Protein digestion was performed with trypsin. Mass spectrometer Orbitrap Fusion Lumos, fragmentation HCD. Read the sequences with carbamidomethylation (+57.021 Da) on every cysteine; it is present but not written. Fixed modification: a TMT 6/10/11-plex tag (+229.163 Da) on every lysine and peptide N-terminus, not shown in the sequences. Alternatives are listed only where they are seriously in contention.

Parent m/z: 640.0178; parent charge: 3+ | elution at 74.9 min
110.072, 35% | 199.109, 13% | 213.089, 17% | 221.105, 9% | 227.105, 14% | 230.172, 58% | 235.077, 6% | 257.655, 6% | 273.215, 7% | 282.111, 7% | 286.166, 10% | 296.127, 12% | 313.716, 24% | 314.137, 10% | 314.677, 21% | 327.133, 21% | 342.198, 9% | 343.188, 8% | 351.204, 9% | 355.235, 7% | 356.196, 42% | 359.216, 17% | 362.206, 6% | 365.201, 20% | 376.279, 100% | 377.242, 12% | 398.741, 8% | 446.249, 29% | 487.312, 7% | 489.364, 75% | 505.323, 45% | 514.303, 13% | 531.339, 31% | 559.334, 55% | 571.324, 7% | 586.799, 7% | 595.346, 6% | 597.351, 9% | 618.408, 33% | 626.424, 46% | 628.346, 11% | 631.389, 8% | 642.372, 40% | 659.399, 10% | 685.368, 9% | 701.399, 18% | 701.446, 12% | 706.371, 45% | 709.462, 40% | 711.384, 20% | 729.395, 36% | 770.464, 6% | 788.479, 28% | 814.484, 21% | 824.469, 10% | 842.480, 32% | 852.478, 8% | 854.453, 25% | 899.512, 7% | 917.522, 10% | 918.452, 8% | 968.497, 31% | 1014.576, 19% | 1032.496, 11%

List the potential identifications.
ESIM[+15.9949]PDNIM[+15.9949]HLK
How sure: 0.99

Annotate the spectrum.
110.072 [imm. H], 230.172 [whole tag], 313.716 [y3++], 327.133 [PDN internal], 359.216 [b1], 376.279 [y1], 446.249 [b2], 489.364 [y2], 531.339 [a3], 559.334 [b3], 626.424 [y3], 642.372 [b4-CH4SO], 706.371 [b4], 709.462 [y4-CH4SO], 854.453 [b6-CH4SO], 918.452 [b6], 968.497 [b7-CH4SO], 1032.496 [b7]

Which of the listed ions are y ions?
y1, y2 and y3.

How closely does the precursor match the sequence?
That is an error of +10.9 ppm, since the calculated m/z is 640.0108.

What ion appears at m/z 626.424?
Peak at m/z 626.424, assigned y3: the last 3 residues (HLK), charge 1+.